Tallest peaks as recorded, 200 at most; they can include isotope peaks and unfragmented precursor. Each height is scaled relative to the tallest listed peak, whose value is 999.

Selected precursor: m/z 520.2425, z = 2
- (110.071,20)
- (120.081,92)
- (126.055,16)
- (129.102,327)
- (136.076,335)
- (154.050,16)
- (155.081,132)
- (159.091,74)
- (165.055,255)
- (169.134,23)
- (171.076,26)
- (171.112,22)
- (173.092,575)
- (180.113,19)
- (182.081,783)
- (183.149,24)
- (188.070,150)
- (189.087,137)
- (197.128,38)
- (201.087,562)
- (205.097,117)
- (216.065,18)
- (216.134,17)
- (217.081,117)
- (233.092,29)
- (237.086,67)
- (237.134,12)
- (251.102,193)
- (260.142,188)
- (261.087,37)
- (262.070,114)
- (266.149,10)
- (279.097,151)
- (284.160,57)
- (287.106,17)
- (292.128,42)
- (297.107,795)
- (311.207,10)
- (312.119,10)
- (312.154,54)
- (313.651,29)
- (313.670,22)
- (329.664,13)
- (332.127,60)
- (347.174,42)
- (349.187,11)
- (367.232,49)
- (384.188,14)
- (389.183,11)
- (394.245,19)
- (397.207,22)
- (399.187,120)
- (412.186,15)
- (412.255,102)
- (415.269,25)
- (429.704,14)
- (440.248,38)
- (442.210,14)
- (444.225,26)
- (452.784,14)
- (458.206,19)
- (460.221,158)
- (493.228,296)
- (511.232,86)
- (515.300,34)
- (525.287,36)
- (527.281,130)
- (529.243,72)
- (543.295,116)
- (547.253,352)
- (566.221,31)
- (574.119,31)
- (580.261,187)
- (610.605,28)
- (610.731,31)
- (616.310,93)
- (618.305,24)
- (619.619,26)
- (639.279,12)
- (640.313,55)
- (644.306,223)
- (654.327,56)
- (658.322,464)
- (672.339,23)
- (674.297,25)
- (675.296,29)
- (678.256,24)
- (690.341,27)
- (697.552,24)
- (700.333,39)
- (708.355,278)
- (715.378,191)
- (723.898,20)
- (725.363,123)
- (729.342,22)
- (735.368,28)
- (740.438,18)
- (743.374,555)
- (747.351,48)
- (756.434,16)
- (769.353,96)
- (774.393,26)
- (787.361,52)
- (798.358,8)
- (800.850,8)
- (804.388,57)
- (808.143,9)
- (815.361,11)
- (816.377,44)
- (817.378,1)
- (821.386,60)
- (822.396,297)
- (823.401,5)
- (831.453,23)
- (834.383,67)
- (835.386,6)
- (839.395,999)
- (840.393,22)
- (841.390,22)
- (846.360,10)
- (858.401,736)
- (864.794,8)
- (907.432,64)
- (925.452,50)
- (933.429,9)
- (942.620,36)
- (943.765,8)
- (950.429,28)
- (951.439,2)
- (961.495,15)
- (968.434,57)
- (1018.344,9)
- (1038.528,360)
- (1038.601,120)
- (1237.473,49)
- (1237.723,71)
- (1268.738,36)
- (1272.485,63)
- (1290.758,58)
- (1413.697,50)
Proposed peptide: AEMKSPVDY (very high)
Modified residues: none
Chemical formula: C45H70N10O16S
Error: +1.2 ppm
Backbone bonds with an ion: 8 of 8
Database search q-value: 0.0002
Protein match: YTH domain-containing family protein 1 (YTHDF1, Q9BYJ9)
Residues the ladder does not order: none
Assignments: 182.081: y1 | 297.107: y2 | 493.228: y4 | 580.261: y5 | 708.355: y6 | 839.395: y7 | 968.434: y8 | 201.087: b2 | 332.127: b3 | 460.221: b4 | 547.253: b5 | 644.306: b6 | 743.374: b7 | 858.401: b8 | 429.704: b8^2 | 279.097: y2-H2O | 690.341: y6-H2O | 821.386: y7-H2O | 950.429: y8-H2O | 442.210: b4-H2O | 529.243: b5-H2O | 313.651: b6-H2O^2 | 725.363: b7-H2O | 173.092: a2 | 616.310: a6 | 715.378: a7 | 511.232: prec-H2O^2 | 169.134: int. PV-CO | 197.128: int. PV | 216.134: int. KS | 260.142: int. MK | 261.087: int. EM | 266.149: int. SPV-H2O | 284.160: int. SPV | 312.154: int. PVD | 347.174: int. MKS | 389.183: int. EMK | 399.187: int. SPVD | 412.255: int. KSPV | 444.225: int. MKSP | 136.076: imm(Y) | 840.393: y7 iso1 | 841.390: y7 iso2 | 951.439: y8-H2O iso1

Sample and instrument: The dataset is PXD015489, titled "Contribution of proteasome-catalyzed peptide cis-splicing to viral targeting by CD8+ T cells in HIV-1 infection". This sample is of Homo sapiens origin. Recorded for this sample: strain: C8166; material: T cell line cells; treatment: uninfected; extract: HLA class I-bound peptides (W6/32 immunoprecipitation). Note that the peptides were measured with no protease digestion. Which instrument? Orbitrap Fusion Lumos.